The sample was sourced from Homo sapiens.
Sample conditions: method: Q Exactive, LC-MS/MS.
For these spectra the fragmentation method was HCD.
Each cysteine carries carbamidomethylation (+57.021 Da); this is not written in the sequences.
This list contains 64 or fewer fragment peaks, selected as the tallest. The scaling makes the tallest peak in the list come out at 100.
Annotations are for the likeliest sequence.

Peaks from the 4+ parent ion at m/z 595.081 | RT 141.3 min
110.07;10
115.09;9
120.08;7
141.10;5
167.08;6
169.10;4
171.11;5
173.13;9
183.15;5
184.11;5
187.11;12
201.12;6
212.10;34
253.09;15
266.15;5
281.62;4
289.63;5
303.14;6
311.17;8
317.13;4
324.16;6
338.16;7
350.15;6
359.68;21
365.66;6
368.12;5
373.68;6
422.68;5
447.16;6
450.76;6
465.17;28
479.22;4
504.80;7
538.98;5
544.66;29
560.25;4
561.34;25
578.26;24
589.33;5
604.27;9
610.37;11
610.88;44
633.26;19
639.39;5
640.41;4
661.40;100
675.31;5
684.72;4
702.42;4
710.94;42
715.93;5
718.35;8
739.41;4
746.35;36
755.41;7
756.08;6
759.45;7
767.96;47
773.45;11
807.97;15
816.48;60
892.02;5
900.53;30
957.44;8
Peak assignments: 187.11 [y2 +PA], 610.37 [y6], 739.41 [y7 +E], 504.80 [y9^2 +LR], 561.34 [y10^2 +L], 610.88 [y11^2 +V], 661.40 [y12^2 +T], 710.94 [y13^2 +V], 767.96 [y14^2 +N], 816.48 [y15^2 +P], 544.66 [y15^3], 900.53 [y17^2 +PA], 684.72 [y19^3 +HD], 755.41 [y21^3 +PD], 578.26 [b5], 289.63 [b5^2], 675.31 [b6 +P], 338.16 [b6^2], 746.35 [b7 +A], 373.68 [b7^2], 957.44 [b9 +PN], 479.22 [b9^2], 169.10 [y2-H2O], 702.42 [y13-NH3^2], 759.45 [y14-NH3^2], 807.97 [y15-NH3^2], 892.02 [y17-NH3^2], 560.25 [b5-H2O], 183.15 [a2], 718.35 [a7], 173.13 [int(VT-CO)], 184.11 [int(PN-CO)], 201.12 [int(VT)], 212.10 [int(PN)], 253.09 [int(DH)], 266.15 [int(PAP)], 311.17 [int(PNV)], 350.15 [int(PDH)], 368.12 [int(DHD)], 465.17 [int(PDHD)], 633.26 [int(PDHDPA)], 110.07 [imm(H)]
Proposed peptide: IPDHDPAPNVTVLLREPVRAPA - high
Modifications: none | Chemical formula: C106H173N31O31 | Monoisotopic mass: 2376.2914 Da | Intensity explained: 83% | Protein match: Ribosome-binding protein 1 (RRBP1, Q9P2E9) | Protein's organism: Homo sapiens | Neutral mass: 2376.295 Da | Order not shown by the fragments: P2-D3, H4-D5, L14-R15, P17-A20, P21-A22